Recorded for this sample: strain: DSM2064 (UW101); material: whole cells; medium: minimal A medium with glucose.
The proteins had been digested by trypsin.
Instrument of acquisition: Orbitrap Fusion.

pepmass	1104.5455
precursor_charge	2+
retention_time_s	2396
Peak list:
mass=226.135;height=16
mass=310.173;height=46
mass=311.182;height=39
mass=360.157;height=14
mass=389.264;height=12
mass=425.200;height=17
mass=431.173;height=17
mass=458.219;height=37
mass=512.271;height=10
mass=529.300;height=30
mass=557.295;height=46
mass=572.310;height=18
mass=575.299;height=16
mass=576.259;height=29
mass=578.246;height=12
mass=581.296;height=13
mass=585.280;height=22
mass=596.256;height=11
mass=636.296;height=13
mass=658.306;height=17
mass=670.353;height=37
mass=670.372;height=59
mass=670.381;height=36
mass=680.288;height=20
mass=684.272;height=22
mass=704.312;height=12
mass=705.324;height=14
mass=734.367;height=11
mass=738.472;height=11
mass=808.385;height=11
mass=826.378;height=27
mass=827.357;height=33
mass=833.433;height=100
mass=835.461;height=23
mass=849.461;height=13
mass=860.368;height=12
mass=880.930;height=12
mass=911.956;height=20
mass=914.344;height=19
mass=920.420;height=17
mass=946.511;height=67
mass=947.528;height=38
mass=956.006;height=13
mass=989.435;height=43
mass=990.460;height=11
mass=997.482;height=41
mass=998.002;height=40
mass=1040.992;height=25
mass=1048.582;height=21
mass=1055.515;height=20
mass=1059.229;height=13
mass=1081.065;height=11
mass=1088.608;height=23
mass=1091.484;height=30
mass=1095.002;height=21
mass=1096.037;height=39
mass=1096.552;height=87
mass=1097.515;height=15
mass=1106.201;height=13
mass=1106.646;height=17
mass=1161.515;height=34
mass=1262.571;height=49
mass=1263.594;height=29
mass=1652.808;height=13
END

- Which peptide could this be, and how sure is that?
  VDDKVLYLTATYGNMVDYK
Estimated probability: 0.99
Alternatives: -

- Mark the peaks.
  310.17 [y2], 425.20 [y3], 458.22 [b4], 557.30 [b5], 670.38 [b6], 826.38 [y7], 833.43 [b7], 946.51 [b8], 989.44 [y8], 997.48 [y17^2], 1096.04 [precursor-NH3^2], 1161.52 [y10], 1262.57 [y11]

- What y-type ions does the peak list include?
  y2, y3, y7, y8, y10, y11 and y17.